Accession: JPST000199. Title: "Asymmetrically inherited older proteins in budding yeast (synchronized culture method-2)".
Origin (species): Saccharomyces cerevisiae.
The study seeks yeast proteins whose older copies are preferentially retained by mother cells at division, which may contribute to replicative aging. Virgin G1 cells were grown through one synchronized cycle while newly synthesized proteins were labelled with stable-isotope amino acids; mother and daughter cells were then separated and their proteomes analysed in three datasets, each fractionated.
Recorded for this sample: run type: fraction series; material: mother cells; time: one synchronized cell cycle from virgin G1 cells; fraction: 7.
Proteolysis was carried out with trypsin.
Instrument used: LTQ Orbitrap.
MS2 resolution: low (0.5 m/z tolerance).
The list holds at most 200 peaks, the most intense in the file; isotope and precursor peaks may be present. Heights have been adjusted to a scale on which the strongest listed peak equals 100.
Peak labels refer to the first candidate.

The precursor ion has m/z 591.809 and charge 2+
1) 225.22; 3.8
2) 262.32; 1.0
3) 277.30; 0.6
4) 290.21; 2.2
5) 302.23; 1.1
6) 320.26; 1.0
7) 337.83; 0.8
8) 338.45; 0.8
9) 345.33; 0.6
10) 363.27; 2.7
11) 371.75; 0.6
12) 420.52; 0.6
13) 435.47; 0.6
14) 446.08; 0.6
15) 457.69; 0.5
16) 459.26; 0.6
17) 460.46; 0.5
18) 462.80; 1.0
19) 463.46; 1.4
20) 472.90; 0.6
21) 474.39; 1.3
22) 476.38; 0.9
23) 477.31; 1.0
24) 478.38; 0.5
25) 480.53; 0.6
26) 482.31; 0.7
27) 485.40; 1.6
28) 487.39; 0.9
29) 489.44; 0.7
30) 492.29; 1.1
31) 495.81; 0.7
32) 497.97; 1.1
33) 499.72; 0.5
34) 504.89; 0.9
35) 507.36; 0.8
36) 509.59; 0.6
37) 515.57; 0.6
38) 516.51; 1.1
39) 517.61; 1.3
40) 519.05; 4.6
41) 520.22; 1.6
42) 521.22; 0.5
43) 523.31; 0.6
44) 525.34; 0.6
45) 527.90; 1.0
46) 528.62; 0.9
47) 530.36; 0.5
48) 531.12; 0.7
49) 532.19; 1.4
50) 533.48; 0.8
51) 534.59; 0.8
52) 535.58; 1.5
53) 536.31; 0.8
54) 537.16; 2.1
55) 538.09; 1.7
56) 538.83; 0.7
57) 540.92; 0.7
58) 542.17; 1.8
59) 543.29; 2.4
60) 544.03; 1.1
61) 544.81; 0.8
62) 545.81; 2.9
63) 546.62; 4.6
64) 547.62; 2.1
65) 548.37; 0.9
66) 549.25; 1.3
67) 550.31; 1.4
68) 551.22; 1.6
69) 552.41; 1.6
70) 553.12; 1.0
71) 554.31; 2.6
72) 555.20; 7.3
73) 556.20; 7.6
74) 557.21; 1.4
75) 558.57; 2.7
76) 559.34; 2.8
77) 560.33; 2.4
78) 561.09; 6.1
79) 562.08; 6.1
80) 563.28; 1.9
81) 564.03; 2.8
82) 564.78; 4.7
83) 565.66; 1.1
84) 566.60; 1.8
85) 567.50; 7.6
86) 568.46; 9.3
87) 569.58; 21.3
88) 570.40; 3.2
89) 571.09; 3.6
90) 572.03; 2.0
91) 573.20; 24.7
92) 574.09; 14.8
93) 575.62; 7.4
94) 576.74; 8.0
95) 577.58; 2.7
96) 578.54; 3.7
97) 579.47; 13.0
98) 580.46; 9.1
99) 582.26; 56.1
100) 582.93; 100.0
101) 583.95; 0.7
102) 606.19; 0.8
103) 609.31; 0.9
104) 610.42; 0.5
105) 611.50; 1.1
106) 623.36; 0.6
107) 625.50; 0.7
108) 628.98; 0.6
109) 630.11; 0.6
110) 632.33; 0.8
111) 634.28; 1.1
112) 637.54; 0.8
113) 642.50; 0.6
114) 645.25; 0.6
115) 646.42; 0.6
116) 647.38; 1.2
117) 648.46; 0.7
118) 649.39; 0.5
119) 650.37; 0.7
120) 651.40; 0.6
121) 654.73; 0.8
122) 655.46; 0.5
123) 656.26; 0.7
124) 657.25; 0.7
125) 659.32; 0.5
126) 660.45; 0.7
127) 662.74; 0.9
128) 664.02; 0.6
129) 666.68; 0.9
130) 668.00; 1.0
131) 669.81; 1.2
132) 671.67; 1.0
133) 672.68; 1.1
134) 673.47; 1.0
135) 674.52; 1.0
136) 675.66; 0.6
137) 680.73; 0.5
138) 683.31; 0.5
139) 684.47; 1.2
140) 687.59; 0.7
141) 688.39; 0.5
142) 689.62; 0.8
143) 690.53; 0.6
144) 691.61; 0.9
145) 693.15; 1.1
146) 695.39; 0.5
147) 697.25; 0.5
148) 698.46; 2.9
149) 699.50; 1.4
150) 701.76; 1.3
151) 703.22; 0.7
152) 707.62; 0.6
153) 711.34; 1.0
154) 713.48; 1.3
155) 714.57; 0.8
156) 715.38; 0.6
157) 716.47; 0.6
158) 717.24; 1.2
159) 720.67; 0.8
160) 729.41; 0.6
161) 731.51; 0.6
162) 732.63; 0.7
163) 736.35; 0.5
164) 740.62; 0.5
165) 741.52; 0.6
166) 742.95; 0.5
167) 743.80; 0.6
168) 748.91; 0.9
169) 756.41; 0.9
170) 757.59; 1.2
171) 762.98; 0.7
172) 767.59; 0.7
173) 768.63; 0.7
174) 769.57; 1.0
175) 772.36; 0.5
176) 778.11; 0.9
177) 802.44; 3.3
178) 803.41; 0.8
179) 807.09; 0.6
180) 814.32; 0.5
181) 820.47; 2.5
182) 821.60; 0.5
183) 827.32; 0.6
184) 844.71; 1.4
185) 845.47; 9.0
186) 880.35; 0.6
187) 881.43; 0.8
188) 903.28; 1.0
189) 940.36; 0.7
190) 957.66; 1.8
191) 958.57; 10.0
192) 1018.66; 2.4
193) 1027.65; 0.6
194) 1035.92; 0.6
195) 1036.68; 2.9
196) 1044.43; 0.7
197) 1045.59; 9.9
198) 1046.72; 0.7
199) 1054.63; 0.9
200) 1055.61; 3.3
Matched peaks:
y6+: 698.46
y7+: 845.47
y8+: 958.57
y9+: 1045.59
b2+: 225.22
b5-H2O+: 554.31
parent-H2O++: 582.93
y6+ iso1: 699.50
y9+ iso1: 1046.72
Assignment: HSIFSLETDK(+6)
Match confidence: fair
Not ruled out: none close